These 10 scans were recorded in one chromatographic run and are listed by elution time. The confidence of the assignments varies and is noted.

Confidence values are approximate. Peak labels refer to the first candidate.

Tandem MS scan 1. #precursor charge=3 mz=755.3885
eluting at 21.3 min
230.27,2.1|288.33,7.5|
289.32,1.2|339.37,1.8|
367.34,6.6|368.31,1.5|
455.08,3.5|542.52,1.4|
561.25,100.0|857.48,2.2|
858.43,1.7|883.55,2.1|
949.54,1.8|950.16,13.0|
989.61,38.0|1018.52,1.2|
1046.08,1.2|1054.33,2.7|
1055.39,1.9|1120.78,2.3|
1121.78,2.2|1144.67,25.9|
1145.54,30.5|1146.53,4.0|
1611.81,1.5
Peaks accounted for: y2 (288.33); y10 (1144.67); y13++ (857.48); b1 (367.34); b6 (1120.78); b6++ (561.25); a1 (339.37); b1 13C (368.31)
Sequence: [TMT6plex]-HPSK[TMT6plex]PDPSGEC[Carbamidomethyl]NPDLR (confidence 90%)

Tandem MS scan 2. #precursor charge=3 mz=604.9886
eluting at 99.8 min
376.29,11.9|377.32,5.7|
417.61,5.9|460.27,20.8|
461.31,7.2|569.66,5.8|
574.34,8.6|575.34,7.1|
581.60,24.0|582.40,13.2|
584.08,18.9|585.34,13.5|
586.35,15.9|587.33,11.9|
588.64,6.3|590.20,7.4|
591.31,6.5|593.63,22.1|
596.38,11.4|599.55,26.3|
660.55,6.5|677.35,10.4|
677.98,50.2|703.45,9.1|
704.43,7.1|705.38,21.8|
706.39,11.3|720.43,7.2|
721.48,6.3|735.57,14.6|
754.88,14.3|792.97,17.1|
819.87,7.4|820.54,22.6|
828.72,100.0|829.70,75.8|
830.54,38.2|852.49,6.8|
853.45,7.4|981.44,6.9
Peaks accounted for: y4 (720.43); b2 (460.27); b3 (574.34); b4 (705.38); b5 (852.49); b9++ (754.88); b10++ (819.87); y4-NH3 (703.45); y9++ or a4 (677.35); b2 13C (461.31); b4 13C (706.39)
Sequence: [TMT6plex]-DDNMFQIGK[TMT6plex]MR (confidence 99%)

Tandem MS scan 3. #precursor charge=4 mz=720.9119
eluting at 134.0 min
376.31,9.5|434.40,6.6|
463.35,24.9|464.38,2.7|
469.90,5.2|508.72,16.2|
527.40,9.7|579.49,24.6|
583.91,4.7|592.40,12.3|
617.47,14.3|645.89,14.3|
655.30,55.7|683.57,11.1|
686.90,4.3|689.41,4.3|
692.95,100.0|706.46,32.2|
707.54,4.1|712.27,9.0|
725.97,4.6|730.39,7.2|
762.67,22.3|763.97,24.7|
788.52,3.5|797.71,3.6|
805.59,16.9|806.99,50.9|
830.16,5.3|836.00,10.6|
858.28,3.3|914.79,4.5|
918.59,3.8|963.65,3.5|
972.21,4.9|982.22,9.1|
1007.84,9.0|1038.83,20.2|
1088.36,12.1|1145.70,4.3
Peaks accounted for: y1 (376.31); y2 (463.35); y3 (592.40); y4 (706.46); y5 (805.59); y6 (918.59); y8 (1145.70); y11++ (858.28); y12++ (914.79); y13++ (972.21); y14++ (1007.84); b3 (617.47); b4 (730.39); b5++ (434.40); b6++ (469.90); b7++ (527.40); b8++ (583.91); b9++ (762.67); b9+++ (508.72); b11+++ (579.49); b13++ (982.22); b13+++ (655.30); b14++ (1038.83); b14+++ (692.95); b15++ (1088.36); b16+++ (763.97); b17+++ (806.99); b18+++ (836.00); y4-NH3 (689.41); y5-NH3 (788.52); y2 13C (464.38); y4 13C (707.54)
Sequence: [TMT6plex]-C[Carbamidomethyl]NILHADIK[TMT6plex]PDNILVNESK[TMT6plex] (confidence 99%)

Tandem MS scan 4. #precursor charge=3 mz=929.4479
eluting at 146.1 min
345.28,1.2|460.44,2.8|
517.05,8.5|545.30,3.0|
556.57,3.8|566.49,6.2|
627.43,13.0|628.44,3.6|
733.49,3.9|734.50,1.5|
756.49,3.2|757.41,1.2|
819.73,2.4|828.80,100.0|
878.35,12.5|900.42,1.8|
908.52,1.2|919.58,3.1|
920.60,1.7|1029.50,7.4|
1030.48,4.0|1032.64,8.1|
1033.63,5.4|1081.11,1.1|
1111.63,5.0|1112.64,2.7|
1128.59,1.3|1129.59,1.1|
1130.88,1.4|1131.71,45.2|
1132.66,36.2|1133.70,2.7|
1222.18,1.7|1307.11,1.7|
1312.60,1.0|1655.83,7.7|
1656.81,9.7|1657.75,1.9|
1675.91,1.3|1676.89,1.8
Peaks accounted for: y3 (345.28); y7 (627.43); y8 (756.49); y11 (1111.63); y11++ (556.57); y17 (1655.83); y17++ (828.80); b4 (733.49); b5 (919.58); b5++ (460.44); b6 (1032.64); b6++ (517.05); b7 (1131.71); b7++ (566.49); b13 (1675.91); y18++ or b14-H2O++ (878.35); y7 13C (628.44); b4 13C (734.50); y8 13C (757.41); b5 13C (920.60); b6 13C (1033.63); y11 13C (1112.64); b7 13C (1132.66); y17 13C (1656.81)
Sequence: [TMT6plex]-YPDQWIVPGGGM[Oxidation]EPEEEPGGAAVR (confidence 90%)

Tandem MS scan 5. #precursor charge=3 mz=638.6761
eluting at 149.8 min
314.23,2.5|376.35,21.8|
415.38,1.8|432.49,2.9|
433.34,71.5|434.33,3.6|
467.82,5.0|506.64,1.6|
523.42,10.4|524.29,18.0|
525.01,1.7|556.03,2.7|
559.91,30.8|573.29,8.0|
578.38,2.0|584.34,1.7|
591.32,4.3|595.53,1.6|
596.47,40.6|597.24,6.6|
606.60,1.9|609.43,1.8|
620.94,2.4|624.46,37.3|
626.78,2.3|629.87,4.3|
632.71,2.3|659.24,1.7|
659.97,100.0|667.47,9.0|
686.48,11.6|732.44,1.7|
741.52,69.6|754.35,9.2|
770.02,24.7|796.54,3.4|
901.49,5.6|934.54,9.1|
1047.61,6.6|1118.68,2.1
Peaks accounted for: y1 (376.35); y2 (433.34); y3 (596.47); y4 (667.47); y5 (796.54); b3 (609.43); b6 (934.54); b6++ (467.82); b7 (1047.61); b7++ (524.29); b8 (1118.68); b8++ (559.91); b9++ (624.46); b10++ (659.97); b11++ (741.52); y3-H2O (578.38); b3-H2O (591.32); prec-H2O+++ (632.71)
Sequence: [TMT6plex]-M[Oxidation]MTPEVLAEAYGK[TMT6plex] (confidence 55%) or [TMT6plex]-MM[Oxidation]TPEVLAEAYGK[TMT6plex] (confidence 40%)
The doubt is over which residue is modified.

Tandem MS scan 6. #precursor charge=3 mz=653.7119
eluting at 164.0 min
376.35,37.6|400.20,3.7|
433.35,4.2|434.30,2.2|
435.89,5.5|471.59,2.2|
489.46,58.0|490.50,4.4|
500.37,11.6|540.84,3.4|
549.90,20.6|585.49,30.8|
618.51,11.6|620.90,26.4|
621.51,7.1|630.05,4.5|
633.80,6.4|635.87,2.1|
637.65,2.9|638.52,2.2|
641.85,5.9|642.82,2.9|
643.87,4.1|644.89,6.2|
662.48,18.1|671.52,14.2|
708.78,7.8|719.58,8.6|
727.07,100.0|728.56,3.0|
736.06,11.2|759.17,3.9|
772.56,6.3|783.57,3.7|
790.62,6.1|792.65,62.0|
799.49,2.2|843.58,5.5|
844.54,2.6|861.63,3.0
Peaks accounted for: y1 (376.35); y2 (489.46); y3 (618.51); y4 (719.58); y5 (790.62); y6 (861.63); b6 (728.56); b7 (799.49); b8++ (435.89); b9++ (500.37); b10++ (549.90); b11++ (585.49); b12++ (620.90); b13++ (671.52); b14++ (736.06); b15++ (792.65); y5-H2O (772.56); y6-H2O (843.58); b13-H2O++ (662.48); b14-H2O++ (727.07); y2 13C (490.50)
Sequence: [TMT6plex]-AAGVEAAAEVAATEIK[TMT6plex] (confidence 99%)

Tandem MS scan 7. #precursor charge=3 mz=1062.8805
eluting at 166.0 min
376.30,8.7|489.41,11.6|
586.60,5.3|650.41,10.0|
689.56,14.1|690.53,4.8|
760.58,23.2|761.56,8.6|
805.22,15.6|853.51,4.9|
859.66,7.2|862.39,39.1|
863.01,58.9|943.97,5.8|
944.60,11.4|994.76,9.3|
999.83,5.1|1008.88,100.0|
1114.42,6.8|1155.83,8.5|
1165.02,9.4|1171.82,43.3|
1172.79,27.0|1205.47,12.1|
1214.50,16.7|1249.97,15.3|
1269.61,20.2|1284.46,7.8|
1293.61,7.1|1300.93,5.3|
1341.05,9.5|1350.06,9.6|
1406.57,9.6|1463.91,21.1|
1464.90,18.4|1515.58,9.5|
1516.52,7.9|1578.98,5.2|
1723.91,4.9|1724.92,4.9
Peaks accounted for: y1 (376.30); y2 (489.41); y4 (689.56); y5 (760.58); y6 (859.66); y9 (1171.82); y9++ (586.60); y10 (1300.93); y11 (1463.91); y12 (1578.98); y20++ (1269.61); b4 (650.41); b12++ (805.22); b13 (1723.91); b13++ (862.39); b14++ (943.97); b15++ (1008.88); b17++ (1114.42); b18++ (1165.02); b19++ (1214.50); b20++ (1249.97); b22++ (1350.06); b23++ (1406.57); b13-H2O++ (853.51); b18-H2O++ (1155.83); b19-H2O++ or b19-NH3++ (1205.47); b22-H2O++ or b22-NH3++ (1341.05); y4 13C (690.53); y5 13C (761.56); y9 13C (1172.79); y11 13C (1464.90); b13 13C (1724.92)
Sequence: [TMT6plex]-AAYDREESTNLEDYEPNTVASLLK[TMT6plex] (confidence 90%)

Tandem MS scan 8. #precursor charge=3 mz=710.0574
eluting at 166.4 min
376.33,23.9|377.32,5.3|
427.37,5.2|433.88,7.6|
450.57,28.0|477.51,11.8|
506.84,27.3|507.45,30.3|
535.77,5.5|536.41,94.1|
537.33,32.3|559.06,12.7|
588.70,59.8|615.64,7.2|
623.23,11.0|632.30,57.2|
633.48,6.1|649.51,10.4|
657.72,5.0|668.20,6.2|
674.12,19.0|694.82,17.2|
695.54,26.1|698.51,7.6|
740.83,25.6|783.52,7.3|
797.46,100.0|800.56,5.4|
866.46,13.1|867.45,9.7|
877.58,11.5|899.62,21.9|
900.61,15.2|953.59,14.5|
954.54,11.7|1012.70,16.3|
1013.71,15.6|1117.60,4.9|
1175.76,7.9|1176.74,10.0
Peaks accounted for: y1 (376.33); y2 (536.41); y3 (649.51); y5 (866.46); y5++ (433.88); y6 (953.59); y6++ (477.51); y7++ (559.06); y8++ (615.64); b6 (800.56); b7++ (450.57); b8 (1012.70); b8++ (506.84); b9 (1175.76); b9++ (588.70); b6-NH3 (783.52); b7 or y14++ (899.62); y1 13C (377.32); y2 13C (537.33)
Sequence: [TMT6plex]-TSTLPAVLYSC[Carbamidomethyl]GIC[Carbamidomethyl]K[TMT6plex] (confidence 99%)

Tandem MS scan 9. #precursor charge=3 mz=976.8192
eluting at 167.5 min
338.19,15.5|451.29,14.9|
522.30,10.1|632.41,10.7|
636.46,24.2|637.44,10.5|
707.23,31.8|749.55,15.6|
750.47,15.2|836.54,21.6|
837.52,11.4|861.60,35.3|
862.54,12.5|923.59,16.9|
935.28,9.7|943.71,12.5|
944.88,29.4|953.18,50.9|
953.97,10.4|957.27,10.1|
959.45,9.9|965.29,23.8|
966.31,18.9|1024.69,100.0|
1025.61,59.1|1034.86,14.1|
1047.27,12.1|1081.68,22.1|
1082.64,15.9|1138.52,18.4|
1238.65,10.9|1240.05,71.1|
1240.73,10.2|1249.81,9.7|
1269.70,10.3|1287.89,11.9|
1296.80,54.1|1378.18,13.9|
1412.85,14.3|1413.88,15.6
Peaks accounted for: y2 (338.19); y3 (451.29); y4 (522.30); y5 (636.46); y6 (749.55); y7 (836.54); y8 (923.59); y10 (1081.68); y12 (1269.70); y17++ (953.18); y18++ (1034.86); b4 (632.41); b6 (861.60); b7 (1024.69); b9 (1249.81); b10 (1412.85); b17++ (1047.27); b21++ (1240.05); y5 13C (637.44); y7 13C (837.52); b6 13C (862.54); b7 13C (1025.61); y10 13C (1082.64); b10 13C (1413.88)
Sequence: [TMT6plex]-AIAFTQYPQYSC[Carbamidomethyl]STTGSSLNAIYR (confidence 99%)

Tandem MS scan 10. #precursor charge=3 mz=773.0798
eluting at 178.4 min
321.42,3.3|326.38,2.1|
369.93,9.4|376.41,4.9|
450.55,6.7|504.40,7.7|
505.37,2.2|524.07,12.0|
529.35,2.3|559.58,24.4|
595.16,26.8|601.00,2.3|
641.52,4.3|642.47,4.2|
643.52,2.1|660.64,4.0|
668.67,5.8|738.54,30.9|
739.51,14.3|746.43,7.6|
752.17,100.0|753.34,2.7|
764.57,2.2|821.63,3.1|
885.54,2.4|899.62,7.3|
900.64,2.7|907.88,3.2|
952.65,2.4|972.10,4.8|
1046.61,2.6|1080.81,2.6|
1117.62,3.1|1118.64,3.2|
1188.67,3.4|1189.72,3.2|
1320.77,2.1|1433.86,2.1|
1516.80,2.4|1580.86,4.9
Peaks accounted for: y1 (376.41); y2 (504.40); y3 (641.52); y3++ (321.42); y4 (738.54); y4++ (369.93); y5 (885.54); y8++ (601.00); b3 (529.35); b4 (642.47); b6 (899.62); b7 (1046.61); b7++ (524.07); b8 (1117.62); b9 (1188.67); b9++ (595.16); b10++ (660.64); b8++ or y12+++ (559.58); y2 13C (505.37); b4 13C (643.52); y4 13C (739.51); b6 13C (900.64); b9 13C (1189.72)
Sequence: [TMT6plex]-GNQLQEFAAMLM[Oxidation]PHQK[TMT6plex] (confidence 85%) or [TMT6plex]-GNQLQEFAAM[Oxidation]LMPHQK[TMT6plex] (confidence 15%)
The doubt is over which residue is modified.

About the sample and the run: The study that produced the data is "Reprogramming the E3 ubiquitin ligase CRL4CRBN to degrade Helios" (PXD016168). The sample was taken from Homo sapiens. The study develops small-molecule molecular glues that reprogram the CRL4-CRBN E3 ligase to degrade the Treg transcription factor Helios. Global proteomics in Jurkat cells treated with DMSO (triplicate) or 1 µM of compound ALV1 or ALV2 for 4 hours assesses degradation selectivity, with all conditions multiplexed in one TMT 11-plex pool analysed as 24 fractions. Sample conditions: run type: fraction series; strain: Jurkat; material: cells; health: T-cell acute lymphoblastic leukemia cell line; time: 4 hours; tmt channels: vehicle (DMSO) x3, ALV1 1 µM, ALV2 1 µM; fraction: 19. Protein cleavage by trypsin. Acquired on Orbitrap Fusion Lumos with CID. MS2 resolution: low (0.5 m/z tolerance).